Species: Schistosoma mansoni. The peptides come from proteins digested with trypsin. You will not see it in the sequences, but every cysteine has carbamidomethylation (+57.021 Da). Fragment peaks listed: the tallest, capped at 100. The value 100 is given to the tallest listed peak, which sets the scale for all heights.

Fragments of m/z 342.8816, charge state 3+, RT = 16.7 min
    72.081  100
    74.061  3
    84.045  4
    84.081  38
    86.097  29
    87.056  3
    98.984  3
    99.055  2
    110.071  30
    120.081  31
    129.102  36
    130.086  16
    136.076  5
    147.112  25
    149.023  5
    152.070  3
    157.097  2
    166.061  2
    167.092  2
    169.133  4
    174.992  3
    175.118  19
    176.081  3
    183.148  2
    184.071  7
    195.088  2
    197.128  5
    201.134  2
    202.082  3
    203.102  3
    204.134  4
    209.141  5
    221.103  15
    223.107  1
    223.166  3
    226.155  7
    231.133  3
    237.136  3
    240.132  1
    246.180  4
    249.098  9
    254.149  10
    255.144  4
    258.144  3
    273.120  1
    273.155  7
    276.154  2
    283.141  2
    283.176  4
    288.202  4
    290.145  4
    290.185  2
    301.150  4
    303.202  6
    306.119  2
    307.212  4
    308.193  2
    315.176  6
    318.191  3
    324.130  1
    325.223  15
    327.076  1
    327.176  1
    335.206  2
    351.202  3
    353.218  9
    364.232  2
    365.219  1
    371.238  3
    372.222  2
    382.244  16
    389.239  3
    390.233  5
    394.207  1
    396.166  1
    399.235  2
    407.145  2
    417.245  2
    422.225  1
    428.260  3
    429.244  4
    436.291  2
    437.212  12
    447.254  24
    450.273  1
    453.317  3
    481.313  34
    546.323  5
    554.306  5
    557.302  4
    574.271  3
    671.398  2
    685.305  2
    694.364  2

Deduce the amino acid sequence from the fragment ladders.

The precursor ion (m/z 342.8816, charge 3+) has a neutral mass of 1025.623 Da.

Reading the y ions from the C-terminus, with water plus a proton (19.018) as the start:
y1 147.112: +128.094 = K
y2 246.180: +99.068 = V
y3 303.202: +57.022 = G
y4 390.233: +87.031 = S
y5 447.254: +57.021 = G
y6 546.323: +99.069 = V
The gap from the last y ion to the whole peptide (MH+) is 480.31, which corresponds to an unread stretch

The b ions, taken from the N-terminus, build up from a proton (1.007):
b2 226.155: +225.148 = maybe K + P; order not shown
b3 325.223: +99.068 = V
b4 382.244: +57.021 = G
b5 481.313: +99.069 = V

Reading, N- to C-terminus: <gap 225.148>VGVVGSGVK (unresolved stretches are given as masses).

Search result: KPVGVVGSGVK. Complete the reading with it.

The gap of 225.148 is KP, calculated 225.148.
Whole peptide: calculated 1025.623 Da, measured 1025.623.

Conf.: 99%
Annotation:
  72.081 V immonium
  84.081 K-NH3 immonium
  129.102 y1-H2O
  481.313 b5
  147.112 y1
  447.254 y5
  382.244 b4
  130.086 y1-NH3
  325.223 b3
  254.149 PVG internal
  353.218 PVGV internal
  184.071 GSG-H2O internal
  226.155 b2
  303.202 y3
  390.233 y4
  546.323 y6
  429.244 y5-H2O
  307.212 b3-H2O
  301.150 VGSG internal
  246.180 y2
  74.061 y1^2
  453.317 a5
  202.082 GSG internal
  372.222 y4-H2O
  364.232 b4-H2O
  308.193 b3-NH3
  365.219 b4-NH3